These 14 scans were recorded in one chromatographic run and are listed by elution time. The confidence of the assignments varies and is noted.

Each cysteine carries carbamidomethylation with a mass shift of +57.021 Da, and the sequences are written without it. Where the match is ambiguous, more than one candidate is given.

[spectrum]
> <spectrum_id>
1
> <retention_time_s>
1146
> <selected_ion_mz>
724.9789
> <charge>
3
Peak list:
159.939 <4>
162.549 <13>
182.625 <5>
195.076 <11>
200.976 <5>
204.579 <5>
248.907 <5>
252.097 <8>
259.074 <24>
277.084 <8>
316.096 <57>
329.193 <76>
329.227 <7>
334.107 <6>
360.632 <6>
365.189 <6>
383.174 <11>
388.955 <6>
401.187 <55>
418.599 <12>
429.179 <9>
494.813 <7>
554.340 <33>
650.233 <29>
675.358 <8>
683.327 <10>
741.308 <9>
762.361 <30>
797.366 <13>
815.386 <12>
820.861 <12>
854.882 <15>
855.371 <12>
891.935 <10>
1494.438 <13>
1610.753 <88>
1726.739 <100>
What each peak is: y3 +PGR at 329.193 | y5 +PK at 554.340 | y16 at 1726.739 | b2 +EM(+15.99) at 277.084 | b3 +G at 334.107 | y16-NH3++ at 855.371 | b2-H2O at 259.074 | b3-H2O at 316.096 | b4-H2O at 429.179
Peptide: EM(+15.99)GISSANTDNTQSS(+79.97)PKPGR
Probability: 55%
Competing matches: EM(+15.99)GISSANTDNTQS(+79.97)SPKPGR 15%; EM(+15.99)GISSANTDNT(+79.97)QSSPKPGR 5%
These differ only in where the modification sits.
Observed mass: 2171.915 Da

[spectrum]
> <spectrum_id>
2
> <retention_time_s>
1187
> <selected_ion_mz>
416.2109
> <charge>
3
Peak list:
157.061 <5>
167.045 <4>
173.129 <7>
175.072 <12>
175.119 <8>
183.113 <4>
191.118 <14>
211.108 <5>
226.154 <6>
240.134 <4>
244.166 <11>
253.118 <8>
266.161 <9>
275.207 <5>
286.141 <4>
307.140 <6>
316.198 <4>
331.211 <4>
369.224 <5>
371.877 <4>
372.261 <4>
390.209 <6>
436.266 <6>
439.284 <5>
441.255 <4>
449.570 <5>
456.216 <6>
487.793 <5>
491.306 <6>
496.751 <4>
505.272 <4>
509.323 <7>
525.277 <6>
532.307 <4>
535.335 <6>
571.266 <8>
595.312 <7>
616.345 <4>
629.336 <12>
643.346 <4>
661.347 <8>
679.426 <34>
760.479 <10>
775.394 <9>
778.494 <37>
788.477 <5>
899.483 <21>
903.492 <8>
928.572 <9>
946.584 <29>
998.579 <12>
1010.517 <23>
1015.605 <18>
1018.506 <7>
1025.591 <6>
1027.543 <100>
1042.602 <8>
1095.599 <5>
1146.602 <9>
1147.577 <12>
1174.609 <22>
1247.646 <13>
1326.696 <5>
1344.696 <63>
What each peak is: y2 +PK at 244.166 | y3 +K at 372.261 | y4 +H at 509.323 | y6 +GI at 679.426 | y7 +V at 778.494 | y8++ +V at 439.284 | y2-H2O at 226.154 | y4-H2O at 491.306 | y9-H3PO4 at 946.584 | y9-NH3 at 1027.543 | a2 at 175.072 | int. GIHK at 436.266
Peptide: DSS(+79.97)VVGIHKPK
Probability: 50%
Competing matches: DS(+79.97)SVVGIHKPK 45%
These differ only in where the modification sits.
Observed mass: 1245.611 Da
Likely co-fragmented peptide: NSLPTKEDIEQEKK, 4+, precursor 415.47. Ions: y2 at 275.207 | y4 at 532.307 | y8 at 1018.506 | y9 at 1146.602 | y10 at 1247.646 | y11 at 1344.696

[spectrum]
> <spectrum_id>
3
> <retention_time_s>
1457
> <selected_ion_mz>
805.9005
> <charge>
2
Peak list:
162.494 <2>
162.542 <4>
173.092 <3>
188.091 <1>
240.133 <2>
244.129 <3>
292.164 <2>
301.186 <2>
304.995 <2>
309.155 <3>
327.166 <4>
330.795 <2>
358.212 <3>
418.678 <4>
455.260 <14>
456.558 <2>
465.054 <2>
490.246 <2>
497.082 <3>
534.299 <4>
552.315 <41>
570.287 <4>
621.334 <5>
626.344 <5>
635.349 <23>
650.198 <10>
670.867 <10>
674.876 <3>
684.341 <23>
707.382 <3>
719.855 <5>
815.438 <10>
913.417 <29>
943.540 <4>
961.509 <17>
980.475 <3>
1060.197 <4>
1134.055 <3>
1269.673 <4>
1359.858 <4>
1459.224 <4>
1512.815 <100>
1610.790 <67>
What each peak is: y3 +PGK at 301.186 | y4 +G at 358.212 | y5 +P at 455.260 | y6 +P at 552.315 | y9 +PPS(+79.97) at 913.417 | y13++ at 684.341 | y14++ +A at 719.855 | b2 +TA at 173.092 | b3 +A at 244.129 | b6 +PTQ at 570.287 | y7-H3PO4 at 621.334 | y9-H3PO4 at 815.438 | y10-H3PO4 at 943.540 | y13-H3PO4++ at 635.349 | y14-H3PO4++ at 670.867 | b10-H3PO4 at 961.509 | p at 1610.790 | int. AAP at 240.133 | int. PGPG at 309.155 | int. PTQ at 327.166
Peptide: TAAPTQKPPS(+79.97)PPGPGK
Probability: 99%
Elemental formula: C68H112N19O24P
Intensity explained: 61%
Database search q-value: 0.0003
Observed mass: 1609.786 Da

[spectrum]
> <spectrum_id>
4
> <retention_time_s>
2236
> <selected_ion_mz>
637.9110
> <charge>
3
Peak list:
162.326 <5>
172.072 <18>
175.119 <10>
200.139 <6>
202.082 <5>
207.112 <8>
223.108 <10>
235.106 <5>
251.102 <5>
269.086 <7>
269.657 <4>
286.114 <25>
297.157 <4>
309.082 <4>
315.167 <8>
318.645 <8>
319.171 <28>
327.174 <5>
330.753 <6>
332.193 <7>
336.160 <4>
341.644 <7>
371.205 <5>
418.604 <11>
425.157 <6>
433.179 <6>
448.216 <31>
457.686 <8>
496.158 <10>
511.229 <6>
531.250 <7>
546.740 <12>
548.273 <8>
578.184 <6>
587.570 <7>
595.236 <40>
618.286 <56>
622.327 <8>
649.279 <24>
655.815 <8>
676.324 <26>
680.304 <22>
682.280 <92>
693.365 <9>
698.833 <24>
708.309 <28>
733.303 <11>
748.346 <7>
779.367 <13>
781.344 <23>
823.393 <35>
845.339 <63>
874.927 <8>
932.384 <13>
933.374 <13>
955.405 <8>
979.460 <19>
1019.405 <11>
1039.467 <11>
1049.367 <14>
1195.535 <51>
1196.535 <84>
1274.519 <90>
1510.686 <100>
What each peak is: y1 +R at 175.119 | y3 +GS at 319.171 | y4 +E at 448.216 | y6 +SM(+15.99) at 682.280 | y6++ at 341.644 | y7 +Y at 845.339 | y8 +S at 932.384 | y9 +S at 1019.405 | b3 +S(+79.97)RT at 425.157 | y5-CH4SO at 531.250 | y6-CH4SO at 618.286 | y7-CH4SO at 781.344 | y8-H2O++ at 457.686 | y9-CH4SO at 955.405 | b3-H3PO4 at 327.174 | b6-H3PO4 at 708.309 | b9-H2O at 1049.367
Peptide: S(+79.97)RTTS(+79.97)LSSSYSM(+15.99)EGSR
Probability: 40%
Competing matches: S(+79.97)RTT(+79.97)SLSSSYSM(+15.99)EGSR 25%; SRT(+79.97)TS(+79.97)LSSSYSM(+15.99)EGSR 10%; S(+79.97)RTTSLS(+79.97)SSYSM(+15.99)EGSR 5%
These differ only in where the modification sits.
Observed mass: 1910.711 Da

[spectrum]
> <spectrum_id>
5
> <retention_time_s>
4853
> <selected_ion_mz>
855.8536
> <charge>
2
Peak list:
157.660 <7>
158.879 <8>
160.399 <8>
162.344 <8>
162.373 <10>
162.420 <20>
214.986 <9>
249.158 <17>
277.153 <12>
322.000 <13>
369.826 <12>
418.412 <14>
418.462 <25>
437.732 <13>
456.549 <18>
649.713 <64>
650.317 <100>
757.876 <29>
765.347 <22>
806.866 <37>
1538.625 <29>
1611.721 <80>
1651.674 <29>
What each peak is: y6 at 650.317 | y7 +D at 765.347 | b2 +LY at 277.153 | a2 at 249.158 | p-H3PO4++ at 806.866
Peptide: LYSAES(+79.97)QSDPFSSGR
Probability: 35%
Competing matches: LYSAESQS(+79.97)DPFSSGR 15%; LYS(+79.97)AESQSDPFSSGR 5%
These differ only in where the modification sits.
Observed mass: 1709.693 Da

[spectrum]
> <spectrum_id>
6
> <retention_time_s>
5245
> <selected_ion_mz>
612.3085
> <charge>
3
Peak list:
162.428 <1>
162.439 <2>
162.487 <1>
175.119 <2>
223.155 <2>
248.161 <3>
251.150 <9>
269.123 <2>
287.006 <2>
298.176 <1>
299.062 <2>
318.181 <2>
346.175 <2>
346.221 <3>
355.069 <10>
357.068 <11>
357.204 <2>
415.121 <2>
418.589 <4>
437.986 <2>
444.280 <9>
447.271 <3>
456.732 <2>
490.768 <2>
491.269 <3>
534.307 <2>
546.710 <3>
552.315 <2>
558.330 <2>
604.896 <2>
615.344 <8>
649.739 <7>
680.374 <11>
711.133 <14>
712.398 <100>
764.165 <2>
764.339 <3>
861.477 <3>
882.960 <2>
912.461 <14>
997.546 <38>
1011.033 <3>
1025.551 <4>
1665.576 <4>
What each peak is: y2 +TK at 248.161 | y4 +PV at 444.280 | y5 +N at 558.330 | y6 +G at 615.344 | y7 +P at 712.398 | b2 +HL at 251.150 | b5 +LTS at 552.315 | b6 +Q at 680.374 | b3-H2O at 346.221 | b4-H2O at 447.271 | b5-H2O at 534.307 | b8-H3PO4 at 912.461 | b8-H3PO4++ at 456.732 | b9-H3PO4 at 1025.551 | a2 at 223.155 | int. PGN at 269.123 | int. PVT at 298.176
Peptide: HLLTSQYS(+79.97)LPGNPVTK
Probability: 99%
Elemental formula: C79H128N21O27P
Intensity explained: 57%
Observed mass: 1833.904 Da

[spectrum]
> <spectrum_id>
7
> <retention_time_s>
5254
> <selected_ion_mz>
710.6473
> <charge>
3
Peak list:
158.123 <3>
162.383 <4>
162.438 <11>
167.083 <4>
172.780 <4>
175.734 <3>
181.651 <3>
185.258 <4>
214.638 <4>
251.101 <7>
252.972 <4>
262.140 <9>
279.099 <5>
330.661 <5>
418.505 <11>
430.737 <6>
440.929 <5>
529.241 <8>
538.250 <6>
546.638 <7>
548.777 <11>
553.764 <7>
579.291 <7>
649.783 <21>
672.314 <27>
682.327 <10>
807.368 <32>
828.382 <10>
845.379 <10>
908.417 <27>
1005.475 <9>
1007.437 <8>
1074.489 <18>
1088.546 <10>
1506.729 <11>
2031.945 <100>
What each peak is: y2 +DK at 262.140 | y7 at 807.368 | y8 +T at 908.417 | y9 +P at 1005.475 | b2 +DY at 279.099 | b4 +LH at 529.241 | b8 at 845.379 | y10-H3PO4 at 1074.489 | a2 at 251.101
Peptide: DYLHSAGTIS(+79.97)PTSSLEEDK
Probability: 90%
Elemental formula: C87H137N22O38P
Intensity explained: 29%
Observed mass: 2128.920 Da

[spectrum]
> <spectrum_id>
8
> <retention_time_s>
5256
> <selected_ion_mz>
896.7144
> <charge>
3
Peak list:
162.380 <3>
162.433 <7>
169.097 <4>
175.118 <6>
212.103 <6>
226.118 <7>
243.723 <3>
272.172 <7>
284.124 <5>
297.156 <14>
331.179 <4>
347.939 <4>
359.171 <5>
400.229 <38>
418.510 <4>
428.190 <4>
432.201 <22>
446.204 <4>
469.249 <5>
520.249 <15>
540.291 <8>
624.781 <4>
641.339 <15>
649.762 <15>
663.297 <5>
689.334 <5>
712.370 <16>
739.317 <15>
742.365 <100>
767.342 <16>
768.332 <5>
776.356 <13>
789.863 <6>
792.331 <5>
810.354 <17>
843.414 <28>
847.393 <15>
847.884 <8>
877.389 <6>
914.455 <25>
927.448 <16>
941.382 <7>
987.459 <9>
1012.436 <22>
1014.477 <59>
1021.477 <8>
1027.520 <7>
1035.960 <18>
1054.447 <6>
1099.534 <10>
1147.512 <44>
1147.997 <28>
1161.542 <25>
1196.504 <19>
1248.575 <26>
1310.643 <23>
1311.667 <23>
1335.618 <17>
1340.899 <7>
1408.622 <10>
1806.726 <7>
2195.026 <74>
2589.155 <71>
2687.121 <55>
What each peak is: y1 +R at 175.118 | y3 +PQ at 400.229 | y6 +TAS(+79.97) at 739.317 | y7 +A at 810.354 | y8 +M at 941.382 | y9 +A at 1012.436 | y13 at 1408.622 | y18++ at 1035.960 | y21++ +PGS(+79.97) at 1196.504 | b2 +AP at 169.097 | b3 +Q at 297.156 | y4-H3PO4 at 469.249 | y5-H3PO4 at 540.291 | y6-H3PO4 at 641.339 | y7-H3PO4 at 712.370 | y7-H2O at 792.331 | y8-H3PO4 at 843.414 | y9-H3PO4 at 914.455 | y10-H3PO4 at 1027.520 | y13-H3PO4 at 1310.643 | y21-H3PO4++ at 1147.512 | b6-H3PO4 at 520.249 | b10-H3PO4 at 1054.447 | b15-H3PO4++ at 789.863 | int. PDA at 284.124 | int. PNYCK at 663.297
Peptide: APQPGS(+79.97)PNYCKPDALAMATAS(+79.97)PQR
Probability: 99%
Elemental formula: C107H172N32O41P2S2
Intensity explained: 35%
Observed mass: 2687.121 Da

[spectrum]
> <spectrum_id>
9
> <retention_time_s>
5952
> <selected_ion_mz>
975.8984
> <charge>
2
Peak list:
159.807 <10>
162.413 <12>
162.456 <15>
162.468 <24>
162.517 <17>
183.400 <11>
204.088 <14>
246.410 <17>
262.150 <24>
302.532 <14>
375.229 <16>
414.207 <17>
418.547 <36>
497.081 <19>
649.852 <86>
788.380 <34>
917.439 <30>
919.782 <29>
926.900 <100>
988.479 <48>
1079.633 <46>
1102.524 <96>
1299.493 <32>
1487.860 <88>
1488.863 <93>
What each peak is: y2 +SR at 262.150 | y3 +L at 375.229 | y6 +YSY at 788.380 | y7 +E at 917.439 | y8 +A at 988.479 | y9 +N at 1102.524 | p-H3PO4++ at 926.900
Peptide: YGSM(+15.99)S(+79.97)NINAEYSYLSR
Probability: 65%
Competing matches: YGS(+79.97)M(+15.99)SNINAEYSYLSR 20%
These differ only in where the modification sits.
Observed mass: 1949.782 Da

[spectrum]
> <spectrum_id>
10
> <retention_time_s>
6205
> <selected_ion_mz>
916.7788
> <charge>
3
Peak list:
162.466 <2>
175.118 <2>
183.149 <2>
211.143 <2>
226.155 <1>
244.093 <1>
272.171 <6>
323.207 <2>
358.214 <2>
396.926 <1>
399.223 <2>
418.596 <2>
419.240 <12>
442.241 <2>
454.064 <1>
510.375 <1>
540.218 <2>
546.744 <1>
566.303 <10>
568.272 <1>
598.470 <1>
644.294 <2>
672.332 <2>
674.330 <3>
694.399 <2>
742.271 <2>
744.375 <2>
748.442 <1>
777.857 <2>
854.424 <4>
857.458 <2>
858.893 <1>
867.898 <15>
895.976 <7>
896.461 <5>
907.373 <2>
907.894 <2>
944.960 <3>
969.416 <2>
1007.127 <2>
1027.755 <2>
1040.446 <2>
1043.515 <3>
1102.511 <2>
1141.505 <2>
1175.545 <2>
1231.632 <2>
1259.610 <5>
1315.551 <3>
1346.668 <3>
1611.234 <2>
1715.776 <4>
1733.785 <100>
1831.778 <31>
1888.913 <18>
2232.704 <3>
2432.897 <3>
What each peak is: y1 +R at 175.118 | y2 +P at 272.171 | y4 +TS(+79.97) at 540.218 | y6 +SD at 742.271 | y8 +NL at 969.416 | y9 +A at 1040.446 | y17 at 1888.913 | y17++ at 944.960 | y21++ at 1175.545 | b4 at 399.223 | y4-H3PO4 at 442.241 | y6-H3PO4 at 644.294 | y10-H3PO4 at 1043.515 | y17-H3PO4++ at 895.976 | y23-H3PO4++ at 1231.632
Peptide: TSPLFANEPPKPSQITANLSDTS(+79.97)PR
Probability: 80%
Competing matches: TSPLFANEPPKPSQITANLSDT(+79.97)SPR 10%
These differ only in where the modification sits.
Protein match: Microtubule-associated protein (map4l, A0A6P6JT24)
Observed mass: 2747.315 Da

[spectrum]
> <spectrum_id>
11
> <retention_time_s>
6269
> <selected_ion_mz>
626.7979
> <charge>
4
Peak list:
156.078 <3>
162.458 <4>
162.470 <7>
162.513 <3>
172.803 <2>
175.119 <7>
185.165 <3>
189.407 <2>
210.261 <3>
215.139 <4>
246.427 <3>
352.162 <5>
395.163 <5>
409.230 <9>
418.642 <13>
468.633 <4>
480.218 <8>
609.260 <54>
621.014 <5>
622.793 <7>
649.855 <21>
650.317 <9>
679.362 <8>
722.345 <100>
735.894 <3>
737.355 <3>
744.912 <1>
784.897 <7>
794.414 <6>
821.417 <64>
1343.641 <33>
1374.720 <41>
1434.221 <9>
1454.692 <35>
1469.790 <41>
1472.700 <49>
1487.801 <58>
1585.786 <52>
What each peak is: y1 +R at 175.119 | y3 +PH at 409.230 | b3 +VDH at 352.162 | b5 +GA at 480.218 | b6 +E at 609.260 | b7 +I at 722.345 | b8 +V at 821.417 | y12-H3PO4 at 1343.641 | y13-H3PO4 at 1472.700 | y14-H3PO4 at 1585.786 | int. TL at 215.139
Peptide: VDHGAEIVIETLRLS(+79.97)GGTS(+79.97)PHR
Probability: 35%
Competing matches: VDHGAEIVIET(+79.97)LRLSGGTS(+79.97)PHR 25%; VDHGAEIVIETLRLSGGT(+79.97)S(+79.97)PHR 15%
These differ only in where the modification sits.
Observed mass: 2503.162 Da

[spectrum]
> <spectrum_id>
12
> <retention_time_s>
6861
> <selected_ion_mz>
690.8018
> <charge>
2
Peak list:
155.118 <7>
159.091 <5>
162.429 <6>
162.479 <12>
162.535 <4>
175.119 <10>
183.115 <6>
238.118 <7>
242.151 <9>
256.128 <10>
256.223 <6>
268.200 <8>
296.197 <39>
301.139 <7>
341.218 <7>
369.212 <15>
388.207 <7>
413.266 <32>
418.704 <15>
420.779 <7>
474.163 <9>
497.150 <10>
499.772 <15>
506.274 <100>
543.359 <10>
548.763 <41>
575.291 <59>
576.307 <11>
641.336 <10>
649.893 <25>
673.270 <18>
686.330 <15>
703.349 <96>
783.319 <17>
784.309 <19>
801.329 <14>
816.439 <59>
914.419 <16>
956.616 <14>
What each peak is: y1 +R at 175.119 | y4 +PSF at 506.274 | y5 +S(+79.97) at 673.270 | y6 +Q at 801.329 | y7 +L at 914.419 | y5-H3PO4 at 575.291 | y6-H3PO4 at 703.349 | y6-H2O at 783.319 | y6-NH3 at 784.309 | y7-H3PO4 at 816.439 | y9-H3PO4++ at 548.763 | b3-H3PO4 at 256.128 | b4-H3PO4 at 369.212 | int. LQ at 242.151
Peptide: VSS(+79.97)LLQS(+79.97)PSFR
Probability: 55%
Competing matches: VS(+79.97)SLLQS(+79.97)PSFR 35%
These differ only in where the modification sits.
Protein match: Beta-adducin-like (LOC113048732, A0A6P6K2D1)
Observed mass: 1379.589 Da

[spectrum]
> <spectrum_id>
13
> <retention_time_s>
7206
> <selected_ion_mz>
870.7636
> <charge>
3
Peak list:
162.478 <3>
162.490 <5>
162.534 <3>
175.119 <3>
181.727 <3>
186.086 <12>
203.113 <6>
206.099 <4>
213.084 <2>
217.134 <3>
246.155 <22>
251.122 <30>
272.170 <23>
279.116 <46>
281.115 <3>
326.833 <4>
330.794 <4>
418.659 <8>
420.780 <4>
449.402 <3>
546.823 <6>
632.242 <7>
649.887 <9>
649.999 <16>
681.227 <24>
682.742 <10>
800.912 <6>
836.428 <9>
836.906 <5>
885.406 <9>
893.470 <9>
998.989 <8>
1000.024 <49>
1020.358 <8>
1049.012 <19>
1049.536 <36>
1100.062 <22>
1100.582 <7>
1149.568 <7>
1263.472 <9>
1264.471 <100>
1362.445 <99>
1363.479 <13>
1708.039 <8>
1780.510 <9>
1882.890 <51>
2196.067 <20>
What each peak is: y1 +R at 175.119 | y2 +P at 272.170 | y14++ at 885.406 | y15 +I at 1882.890 | y17++ +TI at 1049.012 | y18 +V at 2196.067 | b3 +GAG at 186.086 | y14-H3PO4++ at 836.428 | y17-H3PO4++ at 1000.024
Peptide: GAGQTVTIIAQYRPEELALCS(+79.97)PR
Probability: 90%
Elemental formula: C109H181N32O38PS
Intensity explained: 25%
Observed mass: 2609.269 Da

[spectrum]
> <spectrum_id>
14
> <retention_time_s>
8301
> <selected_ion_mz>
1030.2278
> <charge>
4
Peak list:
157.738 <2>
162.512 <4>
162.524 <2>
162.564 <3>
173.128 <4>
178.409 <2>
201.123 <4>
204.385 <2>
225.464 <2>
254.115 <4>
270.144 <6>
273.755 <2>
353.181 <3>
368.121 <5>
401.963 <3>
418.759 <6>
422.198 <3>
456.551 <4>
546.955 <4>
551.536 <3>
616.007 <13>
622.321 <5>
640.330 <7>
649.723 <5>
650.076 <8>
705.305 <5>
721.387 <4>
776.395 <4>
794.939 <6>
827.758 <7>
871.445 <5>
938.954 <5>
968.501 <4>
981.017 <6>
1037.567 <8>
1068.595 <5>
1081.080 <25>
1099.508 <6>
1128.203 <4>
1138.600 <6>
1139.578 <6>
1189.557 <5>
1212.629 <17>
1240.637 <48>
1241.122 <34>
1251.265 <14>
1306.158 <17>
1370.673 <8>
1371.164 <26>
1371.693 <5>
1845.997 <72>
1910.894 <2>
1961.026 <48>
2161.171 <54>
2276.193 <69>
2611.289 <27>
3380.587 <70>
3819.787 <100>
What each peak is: y10 at 1068.595 | y14++ at 794.939 | y17 +GSL at 1845.997 | y17+++ at 616.007 | y18 +D at 1961.026 | y18++ at 981.017 | y19++ +L at 1037.567 | y20 +S at 2161.171 | y20++ at 1081.080 | y21 +D at 2276.193 | y21++ at 1138.600 | y23++ +GF at 1240.637 | y24 +M at 2611.289 | y24++ at 1306.158 | y25++ +E at 1370.673 | y31 at 3380.587 | y33+++ +SV at 1189.557 | b2 +SL at 201.123 | b3 +S(+79.97) at 368.121 | y36-H3PO4 at 3819.787 | b3-H3PO4 at 270.144 | b7-H3PO4 at 640.330 | a2 at 173.128 | y25++ iso1 at 1371.164
Peptide: SLS(+79.97)PSSVSSDSTYEMGFDSLDGSLHNLRPSMSGLHLVK
Probability: 85%
Elemental formula: C172H274N47O64PS2
Intensity explained: 77%
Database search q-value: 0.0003
Protein match: acetyl-CoA carboxylase (LOC113082494, A0A6P6NLG9)
Observed mass: 4116.882 Da

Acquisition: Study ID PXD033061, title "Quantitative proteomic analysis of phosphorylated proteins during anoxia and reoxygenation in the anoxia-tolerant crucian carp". This one is from Carassius carassius. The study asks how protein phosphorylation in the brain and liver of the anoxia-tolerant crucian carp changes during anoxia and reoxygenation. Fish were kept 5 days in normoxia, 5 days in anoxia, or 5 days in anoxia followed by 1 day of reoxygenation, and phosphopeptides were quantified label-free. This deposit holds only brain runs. The sample: material: brain; extract: phosphopeptides (TiO2 enrichment). Peptides were generated by digestion with trypsin. Source instrument: Q Exactive.